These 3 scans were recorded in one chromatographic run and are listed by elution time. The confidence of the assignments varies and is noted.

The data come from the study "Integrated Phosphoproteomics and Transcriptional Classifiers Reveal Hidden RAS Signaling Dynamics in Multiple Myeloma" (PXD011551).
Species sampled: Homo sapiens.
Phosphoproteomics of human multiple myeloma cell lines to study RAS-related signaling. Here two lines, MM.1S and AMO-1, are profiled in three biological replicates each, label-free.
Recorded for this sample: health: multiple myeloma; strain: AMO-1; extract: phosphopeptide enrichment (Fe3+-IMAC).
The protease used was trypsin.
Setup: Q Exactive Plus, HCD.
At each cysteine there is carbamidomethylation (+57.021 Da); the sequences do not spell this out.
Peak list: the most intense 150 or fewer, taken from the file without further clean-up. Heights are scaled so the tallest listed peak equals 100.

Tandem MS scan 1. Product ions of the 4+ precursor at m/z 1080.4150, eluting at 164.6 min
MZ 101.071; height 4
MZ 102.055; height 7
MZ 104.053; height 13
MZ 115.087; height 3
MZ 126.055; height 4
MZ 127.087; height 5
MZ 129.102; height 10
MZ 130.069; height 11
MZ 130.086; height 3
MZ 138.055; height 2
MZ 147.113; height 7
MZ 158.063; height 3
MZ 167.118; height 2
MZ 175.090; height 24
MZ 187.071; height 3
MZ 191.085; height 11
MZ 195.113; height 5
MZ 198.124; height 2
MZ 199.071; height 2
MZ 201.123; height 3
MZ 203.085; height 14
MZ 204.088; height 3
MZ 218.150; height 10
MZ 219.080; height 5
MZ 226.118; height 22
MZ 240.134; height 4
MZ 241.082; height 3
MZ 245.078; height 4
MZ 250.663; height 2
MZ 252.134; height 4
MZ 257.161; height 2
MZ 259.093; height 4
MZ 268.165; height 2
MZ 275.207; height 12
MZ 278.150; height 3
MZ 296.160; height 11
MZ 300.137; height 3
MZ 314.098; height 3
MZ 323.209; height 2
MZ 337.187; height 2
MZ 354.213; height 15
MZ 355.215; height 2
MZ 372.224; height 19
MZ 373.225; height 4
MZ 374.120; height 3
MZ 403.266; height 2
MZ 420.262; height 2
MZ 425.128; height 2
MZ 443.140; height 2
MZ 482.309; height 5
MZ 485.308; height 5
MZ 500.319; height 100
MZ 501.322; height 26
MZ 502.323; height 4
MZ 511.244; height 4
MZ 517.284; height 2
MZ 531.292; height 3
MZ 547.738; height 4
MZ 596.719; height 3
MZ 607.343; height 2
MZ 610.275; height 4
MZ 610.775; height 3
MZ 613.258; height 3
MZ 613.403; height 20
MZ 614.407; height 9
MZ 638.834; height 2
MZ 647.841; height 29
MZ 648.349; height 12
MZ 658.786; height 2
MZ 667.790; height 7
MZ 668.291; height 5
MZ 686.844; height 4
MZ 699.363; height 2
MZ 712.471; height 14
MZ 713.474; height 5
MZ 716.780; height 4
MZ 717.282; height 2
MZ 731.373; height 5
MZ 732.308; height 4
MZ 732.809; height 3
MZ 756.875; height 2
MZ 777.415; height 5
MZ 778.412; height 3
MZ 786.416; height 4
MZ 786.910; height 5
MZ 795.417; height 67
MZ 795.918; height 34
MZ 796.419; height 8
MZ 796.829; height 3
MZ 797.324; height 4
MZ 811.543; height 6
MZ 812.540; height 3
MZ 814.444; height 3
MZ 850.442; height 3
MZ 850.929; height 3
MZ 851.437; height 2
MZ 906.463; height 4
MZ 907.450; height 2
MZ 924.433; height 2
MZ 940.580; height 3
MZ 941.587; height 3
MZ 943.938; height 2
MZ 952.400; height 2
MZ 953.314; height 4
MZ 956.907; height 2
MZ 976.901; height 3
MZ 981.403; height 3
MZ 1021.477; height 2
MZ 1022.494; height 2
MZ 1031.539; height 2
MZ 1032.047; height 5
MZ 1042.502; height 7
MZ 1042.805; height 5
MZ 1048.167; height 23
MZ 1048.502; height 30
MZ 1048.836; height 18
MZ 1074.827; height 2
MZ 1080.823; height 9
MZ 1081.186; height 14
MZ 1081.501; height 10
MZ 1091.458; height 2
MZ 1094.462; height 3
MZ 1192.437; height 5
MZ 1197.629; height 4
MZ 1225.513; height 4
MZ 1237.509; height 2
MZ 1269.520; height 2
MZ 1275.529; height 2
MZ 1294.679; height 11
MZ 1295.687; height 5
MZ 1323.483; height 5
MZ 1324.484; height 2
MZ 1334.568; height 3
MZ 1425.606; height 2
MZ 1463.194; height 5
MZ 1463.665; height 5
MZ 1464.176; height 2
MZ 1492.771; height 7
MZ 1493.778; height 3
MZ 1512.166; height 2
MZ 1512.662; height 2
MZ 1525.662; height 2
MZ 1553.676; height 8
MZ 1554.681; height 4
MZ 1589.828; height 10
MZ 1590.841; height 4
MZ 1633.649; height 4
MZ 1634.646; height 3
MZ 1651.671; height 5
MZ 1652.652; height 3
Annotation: imm. Q 101.071; imm. E 102.055; imm. M 104.053; y1-H2O 129.102; y1-NH3 130.086; y1 147.113; a2 175.090; b2 203.085; b2 isotope 204.088; y4 2+ 250.663; y2 275.207; b3 300.137; int PPK 323.209; int PQK 354.213; int PQK isotope 355.215; int EED 374.120; y3 403.266; int PPPK 420.262; y4-H2O 482.309; y4 500.319; y4 isotope 501.322; y4 2nd isotope 502.323; y5 613.403; y5 isotope 614.407; y6 712.471; y6 isotope 713.474; y7 811.543; y7 isotope 812.540; b8 850.442; y8 940.580; y8 isotope 941.587; y19-H3PO4 2+ 1091.458
Assignment: MAPPPKEVEEDS(+79.97)EDEEM(+15.99)SEDEEDDS(+79.97)S(+79.97)GEEVVIPQKK - 0.25 / MAPPPKEVEEDS(+79.97)EDEEM(+15.99)S(+79.97)EDEEDDSS(+79.97)GEEVVIPQKK - 0.20 / MAPPPKEVEEDS(+79.97)EDEEM(+15.99)S(+79.97)EDEEDDS(+79.97)SGEEVVIPQKK - 0.20 / MAPPPKEVEEDSEDEEM(+15.99)S(+79.97)EDEEDDS(+79.97)S(+79.97)GEEVVIPQKK - 0.20 / other - 0.15
Localization is not certain.

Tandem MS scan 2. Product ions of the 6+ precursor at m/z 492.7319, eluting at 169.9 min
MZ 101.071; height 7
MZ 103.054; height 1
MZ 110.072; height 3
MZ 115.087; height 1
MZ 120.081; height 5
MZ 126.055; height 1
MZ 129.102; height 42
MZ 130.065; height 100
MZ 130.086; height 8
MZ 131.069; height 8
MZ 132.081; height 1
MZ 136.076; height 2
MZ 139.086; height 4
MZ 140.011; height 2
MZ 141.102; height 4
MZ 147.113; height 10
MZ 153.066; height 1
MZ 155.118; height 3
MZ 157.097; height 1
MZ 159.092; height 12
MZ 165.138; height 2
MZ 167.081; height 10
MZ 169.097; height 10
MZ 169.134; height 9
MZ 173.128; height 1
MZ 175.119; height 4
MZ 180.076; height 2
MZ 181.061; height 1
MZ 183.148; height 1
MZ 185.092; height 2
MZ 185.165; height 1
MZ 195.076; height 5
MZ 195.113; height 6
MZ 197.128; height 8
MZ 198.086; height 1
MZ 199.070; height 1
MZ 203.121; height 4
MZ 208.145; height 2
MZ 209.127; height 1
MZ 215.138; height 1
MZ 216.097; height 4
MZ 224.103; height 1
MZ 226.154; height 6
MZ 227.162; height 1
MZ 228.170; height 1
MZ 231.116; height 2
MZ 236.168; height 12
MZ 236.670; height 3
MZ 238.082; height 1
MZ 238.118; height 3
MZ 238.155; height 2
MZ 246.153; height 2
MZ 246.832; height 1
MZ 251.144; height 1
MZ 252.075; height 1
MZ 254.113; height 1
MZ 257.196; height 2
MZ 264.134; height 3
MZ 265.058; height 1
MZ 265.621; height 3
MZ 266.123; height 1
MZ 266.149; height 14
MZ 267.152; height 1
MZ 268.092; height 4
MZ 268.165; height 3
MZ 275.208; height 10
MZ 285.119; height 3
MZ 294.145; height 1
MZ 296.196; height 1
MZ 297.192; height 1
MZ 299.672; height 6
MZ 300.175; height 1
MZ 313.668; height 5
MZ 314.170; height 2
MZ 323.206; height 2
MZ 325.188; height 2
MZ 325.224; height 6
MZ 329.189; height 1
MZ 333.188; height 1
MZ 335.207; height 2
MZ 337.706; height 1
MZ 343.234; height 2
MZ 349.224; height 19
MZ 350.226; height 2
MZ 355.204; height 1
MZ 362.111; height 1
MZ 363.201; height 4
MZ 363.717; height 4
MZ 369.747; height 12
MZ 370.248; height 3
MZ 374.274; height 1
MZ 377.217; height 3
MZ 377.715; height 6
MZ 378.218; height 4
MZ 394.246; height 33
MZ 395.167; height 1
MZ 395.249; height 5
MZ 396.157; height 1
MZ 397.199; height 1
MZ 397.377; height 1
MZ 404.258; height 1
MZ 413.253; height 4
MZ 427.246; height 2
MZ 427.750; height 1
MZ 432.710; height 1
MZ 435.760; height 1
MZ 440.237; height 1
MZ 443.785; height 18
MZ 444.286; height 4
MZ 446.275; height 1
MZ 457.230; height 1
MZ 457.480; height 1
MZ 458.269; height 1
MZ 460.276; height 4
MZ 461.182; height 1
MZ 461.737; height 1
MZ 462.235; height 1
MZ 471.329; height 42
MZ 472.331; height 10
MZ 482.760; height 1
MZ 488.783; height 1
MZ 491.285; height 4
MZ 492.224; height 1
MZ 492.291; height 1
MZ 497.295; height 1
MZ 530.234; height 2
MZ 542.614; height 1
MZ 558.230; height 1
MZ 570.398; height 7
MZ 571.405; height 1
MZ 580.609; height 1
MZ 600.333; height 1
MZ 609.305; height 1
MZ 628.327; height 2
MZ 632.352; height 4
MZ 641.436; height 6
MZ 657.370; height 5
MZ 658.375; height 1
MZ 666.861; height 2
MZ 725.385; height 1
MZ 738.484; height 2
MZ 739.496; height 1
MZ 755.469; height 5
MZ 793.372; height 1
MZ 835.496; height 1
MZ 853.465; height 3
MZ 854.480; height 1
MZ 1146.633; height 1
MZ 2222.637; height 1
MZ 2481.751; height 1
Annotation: imm. Q 101.071; y1-H2O 129.102; y1-NH3 130.086; y1 147.113; imm. W 159.092; b2-H2O 208.145; b2-NH3 209.127; b2 226.154; y4 2+ 236.168; y4 2+ isotope 236.670; b5 2+ 246.153; y7 3+ 246.832; y2-H2O 257.196; int PPA 266.149; int PPA isotope 267.152; int PAV 268.165; y2 275.208; int VPV 296.196; b3 323.206; int PVQ 325.188; int PVK 325.224; b7-H3PO4 2+ 329.189; int PPS(+79.97) 362.111; int PPAP 363.201; y7 2+ 369.747; y7 2+ isotope 370.248; y3 374.274; b4-NH3 377.217; b8-H3PO4 2+ 377.715; b8-H3PO4 2+ isotope 378.218; b4 394.246; b4 isotope 395.249; y8-H3PO4 2+ 404.258; b9-H3PO4 2+ 427.246; b9-H3PO4 2+ isotope 427.750; int PS(+79.97)PV 461.182; y4 471.329; y4 isotope 472.331; y9-H3PO4 2+ 497.295; int PPS(+79.97)PV 558.230; y5 570.398; y5 isotope 571.405; y6 641.436; b7-H3PO4 657.370; b7-H3PO4 isotope 658.375; y7 738.484
Assignment: KPPAPPS(+79.97)PVQSQS(+79.97)PSTNWS(+79.97)PAVPVKK - 0.60 / KPPAPPS(+79.97)PVQS(+79.97)QSPSTNWS(+79.97)PAVPVKK - 0.15 / KPPAPPS(+79.97)PVQSQSPS(+79.97)TNWS(+79.97)PAVPVKK - 0.10 / KPPAPPS(+79.97)PVQSQSPST(+79.97)NWS(+79.97)PAVPVKK - 0.05
Localization is not certain.

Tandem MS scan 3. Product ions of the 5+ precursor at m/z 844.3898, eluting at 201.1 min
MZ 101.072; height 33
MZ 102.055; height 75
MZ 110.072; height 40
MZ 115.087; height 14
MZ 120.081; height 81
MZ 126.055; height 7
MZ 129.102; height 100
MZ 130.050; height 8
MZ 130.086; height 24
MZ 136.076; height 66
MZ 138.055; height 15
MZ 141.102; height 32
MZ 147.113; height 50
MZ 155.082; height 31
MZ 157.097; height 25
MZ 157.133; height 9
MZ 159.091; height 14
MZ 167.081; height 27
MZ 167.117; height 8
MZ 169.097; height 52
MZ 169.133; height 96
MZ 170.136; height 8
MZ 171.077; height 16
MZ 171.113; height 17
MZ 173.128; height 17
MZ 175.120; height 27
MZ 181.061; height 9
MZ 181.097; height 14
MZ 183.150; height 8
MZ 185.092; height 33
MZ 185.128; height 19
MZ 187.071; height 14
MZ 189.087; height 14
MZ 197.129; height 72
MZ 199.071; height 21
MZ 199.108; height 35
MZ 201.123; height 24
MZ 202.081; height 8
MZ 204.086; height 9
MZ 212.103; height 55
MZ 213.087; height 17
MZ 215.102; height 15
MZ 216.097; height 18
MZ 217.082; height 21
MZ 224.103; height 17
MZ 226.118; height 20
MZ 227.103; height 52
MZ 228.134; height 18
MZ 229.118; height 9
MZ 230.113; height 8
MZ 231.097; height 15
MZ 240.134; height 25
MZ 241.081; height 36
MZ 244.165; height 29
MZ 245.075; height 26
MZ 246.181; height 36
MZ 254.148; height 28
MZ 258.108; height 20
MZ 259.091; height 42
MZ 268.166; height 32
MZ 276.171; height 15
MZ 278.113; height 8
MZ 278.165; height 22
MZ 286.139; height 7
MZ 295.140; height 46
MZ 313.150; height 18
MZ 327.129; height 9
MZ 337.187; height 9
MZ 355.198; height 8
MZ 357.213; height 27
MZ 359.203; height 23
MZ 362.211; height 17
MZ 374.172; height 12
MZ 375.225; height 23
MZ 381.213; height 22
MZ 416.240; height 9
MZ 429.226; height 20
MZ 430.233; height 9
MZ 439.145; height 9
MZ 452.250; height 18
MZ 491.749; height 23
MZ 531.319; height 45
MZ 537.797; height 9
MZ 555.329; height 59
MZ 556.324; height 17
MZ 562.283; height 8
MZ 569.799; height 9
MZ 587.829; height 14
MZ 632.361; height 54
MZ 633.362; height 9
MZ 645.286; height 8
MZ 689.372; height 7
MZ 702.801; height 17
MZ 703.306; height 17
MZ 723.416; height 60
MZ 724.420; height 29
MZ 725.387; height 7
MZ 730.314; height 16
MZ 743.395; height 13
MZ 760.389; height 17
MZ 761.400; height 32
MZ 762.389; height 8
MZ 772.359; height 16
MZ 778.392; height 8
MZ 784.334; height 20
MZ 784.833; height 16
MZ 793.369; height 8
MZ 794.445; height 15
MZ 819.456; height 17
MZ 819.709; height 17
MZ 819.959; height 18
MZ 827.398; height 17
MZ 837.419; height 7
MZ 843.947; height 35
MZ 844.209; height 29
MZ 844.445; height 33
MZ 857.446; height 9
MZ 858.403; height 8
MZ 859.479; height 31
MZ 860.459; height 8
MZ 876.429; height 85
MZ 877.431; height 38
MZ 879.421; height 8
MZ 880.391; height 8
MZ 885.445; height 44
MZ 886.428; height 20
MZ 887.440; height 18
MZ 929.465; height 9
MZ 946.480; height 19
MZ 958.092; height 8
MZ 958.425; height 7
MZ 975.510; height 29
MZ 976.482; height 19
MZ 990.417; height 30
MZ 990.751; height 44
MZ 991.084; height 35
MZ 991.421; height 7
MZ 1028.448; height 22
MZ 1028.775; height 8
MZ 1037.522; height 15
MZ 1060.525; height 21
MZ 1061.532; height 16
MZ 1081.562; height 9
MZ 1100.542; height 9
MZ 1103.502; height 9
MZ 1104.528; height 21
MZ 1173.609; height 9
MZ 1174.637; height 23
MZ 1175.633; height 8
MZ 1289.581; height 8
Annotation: imm. Q 101.072; imm. E 102.055; imm. F 120.081; y1-H2O 129.102; y1-NH3 130.086; y1 147.113; y2 246.181; int GEA 258.108; b2 276.171; int GVE 286.139; y3-H2O 357.213; y3 375.225; y7 2+ 381.213; y5 531.319; y6 632.361; y6 isotope 633.362; b6 689.372; y7-H2O 743.395; b7 760.389; y7 761.400; b8 859.479; y8 876.429; y8 isotope 877.431; b9-NH3 929.465; y9 975.510; b10 1060.525; b10 isotope 1061.532; y10 1104.528; b11 1173.609
Assignment: FKVQGEAVSNIQENTQT(+79.97)PTVQEESEEEEVDETGVEVK picked at isotope +2 - 0.35 / FKVQGEAVS(+79.97)NIQENTQTPTVQEESEEEEVDETGVEVK picked at isotope +2 - 0.15 / FKVQGEAVSNIQENTQTPTVQEES(+79.97)EEEEVDETGVEVK picked at isotope +2 - 0.15 / FKVQGEAVSNIQENT(+79.97)QTPTVQEESEEEEVDETGVEVK picked at isotope +2 - 0.10 / other - 0.25
Localization is not certain.